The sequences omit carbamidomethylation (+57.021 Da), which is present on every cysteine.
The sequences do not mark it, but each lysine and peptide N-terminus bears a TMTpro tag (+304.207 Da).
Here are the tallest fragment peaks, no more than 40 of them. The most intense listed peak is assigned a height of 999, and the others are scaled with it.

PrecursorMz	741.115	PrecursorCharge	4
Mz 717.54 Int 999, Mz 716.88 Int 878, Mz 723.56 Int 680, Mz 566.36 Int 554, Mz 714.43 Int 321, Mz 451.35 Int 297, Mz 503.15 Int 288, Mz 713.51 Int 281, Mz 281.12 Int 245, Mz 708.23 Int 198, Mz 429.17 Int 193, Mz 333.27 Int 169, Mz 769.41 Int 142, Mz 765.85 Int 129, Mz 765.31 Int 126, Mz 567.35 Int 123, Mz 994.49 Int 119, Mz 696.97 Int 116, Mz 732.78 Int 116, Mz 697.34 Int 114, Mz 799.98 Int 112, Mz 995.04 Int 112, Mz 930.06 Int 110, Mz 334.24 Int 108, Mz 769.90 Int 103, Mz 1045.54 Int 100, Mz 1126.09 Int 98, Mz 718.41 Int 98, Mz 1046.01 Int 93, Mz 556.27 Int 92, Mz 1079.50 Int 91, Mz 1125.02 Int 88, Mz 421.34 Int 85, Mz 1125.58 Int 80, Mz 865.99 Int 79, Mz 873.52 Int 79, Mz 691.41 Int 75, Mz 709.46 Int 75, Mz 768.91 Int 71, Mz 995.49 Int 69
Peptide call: GFN(+0.98)CESKPEAEETCFDK
Assignment confidence: 65%
Alternatives: none of these - 35%
Neutral mass: 2960.431 Da
Annotated peaks:
* 451.35 = y1
* 566.36 = y2
* 567.35 = y2 13C
* 713.51 = y3
* 716.88 = y9++ or b7++
* 765.31 = y10++ or b8++
* 873.52 = y4
* 930.06 = b11++
* 994.49 = b12++
* 1125.02 = b14++

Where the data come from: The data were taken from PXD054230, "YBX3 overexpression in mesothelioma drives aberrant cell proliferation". The sample derives from Homo sapiens. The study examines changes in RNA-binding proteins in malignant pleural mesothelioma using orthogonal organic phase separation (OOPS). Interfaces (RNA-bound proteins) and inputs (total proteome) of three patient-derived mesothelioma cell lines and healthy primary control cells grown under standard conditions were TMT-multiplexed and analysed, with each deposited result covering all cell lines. Cleaved with trypsin. Acquisition details: instrument Orbitrap Fusion Lumos, fragmentation CID. MS2 resolution: low (0.5 m/z tolerance).